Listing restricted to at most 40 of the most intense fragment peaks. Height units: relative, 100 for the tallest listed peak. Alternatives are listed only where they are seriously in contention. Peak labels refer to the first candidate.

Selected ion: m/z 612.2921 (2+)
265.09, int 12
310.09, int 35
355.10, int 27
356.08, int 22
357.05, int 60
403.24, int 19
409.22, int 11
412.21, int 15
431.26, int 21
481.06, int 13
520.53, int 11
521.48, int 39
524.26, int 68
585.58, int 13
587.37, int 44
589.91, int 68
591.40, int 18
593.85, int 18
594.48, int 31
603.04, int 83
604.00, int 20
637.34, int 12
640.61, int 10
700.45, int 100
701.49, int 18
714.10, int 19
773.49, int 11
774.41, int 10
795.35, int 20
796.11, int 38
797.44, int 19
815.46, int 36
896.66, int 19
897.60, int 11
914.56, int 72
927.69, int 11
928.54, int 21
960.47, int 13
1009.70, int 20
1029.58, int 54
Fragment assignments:
y4: 587.37
y5 +L: 700.45
y6 +D: 815.46
y7 +V: 914.56
y8 +D: 1029.58
b2 +[Carbamidomethyl]-HD: 310.09
b3 +V: 409.22
b4 +D: 524.26
b5 +L: 637.34
y6-H2O: 797.44
precursor-H2O^2: 603.04
y5 M+1: 701.49
Assignment: [Carbamidomethyl]-HDVDLPWER
Estimated probability: 60%
Alternative assignments: H[Carbamidomethyl]DVDLPWER [30%]
Protein's organism: Bacillus subtilis

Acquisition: Species sampled: Bacillus subtilis subsp. subtilis str. 168. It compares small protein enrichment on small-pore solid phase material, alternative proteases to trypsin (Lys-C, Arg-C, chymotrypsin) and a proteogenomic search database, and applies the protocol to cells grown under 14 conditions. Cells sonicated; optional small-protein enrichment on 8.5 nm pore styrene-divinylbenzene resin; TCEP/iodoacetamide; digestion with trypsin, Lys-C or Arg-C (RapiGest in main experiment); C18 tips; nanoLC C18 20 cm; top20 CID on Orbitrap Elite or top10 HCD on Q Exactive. Experimental condition: strain: 168 trp+; material: cells; extract: trypsin digest; method: LTQ Orbitrap Elite, CID. Proteins were subjected to digestion with trypsin. The data were collected using CID fragmentation. Fragment m/z values are accurate only to about 0.5.